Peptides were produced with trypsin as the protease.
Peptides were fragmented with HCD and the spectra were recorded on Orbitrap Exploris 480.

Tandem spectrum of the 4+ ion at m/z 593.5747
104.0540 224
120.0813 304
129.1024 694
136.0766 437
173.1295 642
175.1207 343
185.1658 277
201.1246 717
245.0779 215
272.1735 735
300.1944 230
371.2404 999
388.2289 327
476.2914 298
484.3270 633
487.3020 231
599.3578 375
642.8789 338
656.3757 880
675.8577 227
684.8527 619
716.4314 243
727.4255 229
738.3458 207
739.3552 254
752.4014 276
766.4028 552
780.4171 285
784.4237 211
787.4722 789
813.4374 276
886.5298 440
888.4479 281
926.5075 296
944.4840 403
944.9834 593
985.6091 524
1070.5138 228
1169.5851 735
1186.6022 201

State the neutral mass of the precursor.
Multiplying (m/z − 1.00728) by 4 gives a neutral mass of 2370.270 Da.

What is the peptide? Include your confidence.
DEIRIDQEAVKAYIAGDIVPR (0.99)

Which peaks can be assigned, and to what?
y1 175.1207
y2 272.1735
y3 371.2404
y4 484.3270
y5 599.3578
y6 656.3757
y7 727.4255
b2 245.0779
b9 1070.5138
b10 1169.5851
b12²⁺ 684.8527
b13²⁺ 766.4028
b17²⁺ 944.4840
y12-NH3²⁺ 642.8789
b12-H2O²⁺ 675.8577
int(KAYI) 476.2914
immonium Y 136.0766
b17²⁺ M+1 944.9834

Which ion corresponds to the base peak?
m/z 371.2404 is identified as y3, representing the last 3 residues (VPR), charge 1+.

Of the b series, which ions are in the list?
b2, b9, b10, b12, b13 and b17.

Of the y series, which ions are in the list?
y1, y2, y3, y4, y5, y6 and y7.